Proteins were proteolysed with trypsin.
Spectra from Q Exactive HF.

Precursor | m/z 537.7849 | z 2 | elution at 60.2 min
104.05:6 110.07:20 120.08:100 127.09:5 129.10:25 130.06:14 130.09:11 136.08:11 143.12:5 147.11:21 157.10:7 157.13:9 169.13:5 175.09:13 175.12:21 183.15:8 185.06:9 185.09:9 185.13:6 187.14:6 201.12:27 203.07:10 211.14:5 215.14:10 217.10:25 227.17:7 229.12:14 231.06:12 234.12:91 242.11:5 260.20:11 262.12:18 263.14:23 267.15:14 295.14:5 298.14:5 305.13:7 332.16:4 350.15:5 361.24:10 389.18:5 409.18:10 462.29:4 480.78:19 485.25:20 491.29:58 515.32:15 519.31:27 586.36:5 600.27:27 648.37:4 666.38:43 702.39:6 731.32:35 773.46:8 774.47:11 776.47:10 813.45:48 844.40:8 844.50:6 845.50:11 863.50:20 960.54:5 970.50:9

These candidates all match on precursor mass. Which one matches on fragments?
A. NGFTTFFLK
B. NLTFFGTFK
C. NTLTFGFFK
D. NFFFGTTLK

Option D. Count of matched b and y ions: 2 for A, 1 for B, 1 for C and 9 for D.

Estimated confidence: almost certain
Ions assigned: 120.08 [imm(F)], 234.12 [a_2], 813.45 [y_7], 666.38 [y_6], 519.31 [y_5], 129.10 [y_1-18], 147.11 [y_1], 262.12 [b_2], 130.09 [y_1-17], 260.20 [y_2], 409.18 [b_3], 361.24 [y_3], 462.29 [y_4], 648.37 [y_6-18]